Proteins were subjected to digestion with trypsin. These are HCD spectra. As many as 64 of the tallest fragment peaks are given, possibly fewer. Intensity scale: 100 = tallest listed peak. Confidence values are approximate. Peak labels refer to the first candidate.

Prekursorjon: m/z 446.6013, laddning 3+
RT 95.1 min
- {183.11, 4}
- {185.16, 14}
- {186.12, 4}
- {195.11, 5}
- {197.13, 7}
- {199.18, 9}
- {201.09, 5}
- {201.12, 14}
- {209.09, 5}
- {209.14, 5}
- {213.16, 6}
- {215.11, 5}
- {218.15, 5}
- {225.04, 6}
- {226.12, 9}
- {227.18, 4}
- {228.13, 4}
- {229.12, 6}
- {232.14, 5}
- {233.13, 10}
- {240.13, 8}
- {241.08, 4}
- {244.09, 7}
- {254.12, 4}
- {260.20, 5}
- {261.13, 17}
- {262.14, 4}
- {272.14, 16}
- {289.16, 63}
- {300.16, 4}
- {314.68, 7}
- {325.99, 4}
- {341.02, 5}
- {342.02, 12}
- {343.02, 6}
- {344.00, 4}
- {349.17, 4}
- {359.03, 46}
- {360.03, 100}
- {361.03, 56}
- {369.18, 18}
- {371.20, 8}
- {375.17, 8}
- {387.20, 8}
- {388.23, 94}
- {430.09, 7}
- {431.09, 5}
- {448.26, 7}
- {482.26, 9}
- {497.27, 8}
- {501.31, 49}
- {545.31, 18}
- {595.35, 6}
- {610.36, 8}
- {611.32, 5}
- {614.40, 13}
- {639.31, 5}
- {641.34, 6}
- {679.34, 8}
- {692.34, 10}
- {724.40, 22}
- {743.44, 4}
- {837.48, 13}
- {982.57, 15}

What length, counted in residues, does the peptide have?
The peptide is 13 residues long.

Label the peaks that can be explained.
y2-NH3 215.11, b2 228.13, y2 232.14, internal-PAA 240.13, y3-NH3 272.14, y3 289.16, internal-PAAE 369.18, y4-NH3 371.20, y4 388.23, internal-PAAEL 482.26, y5 501.31, b6 595.35, y6 614.40, b7 724.40, y7 743.44, b8 837.48, y10 982.57

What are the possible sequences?
LNKPAAELLVGGR (0.99)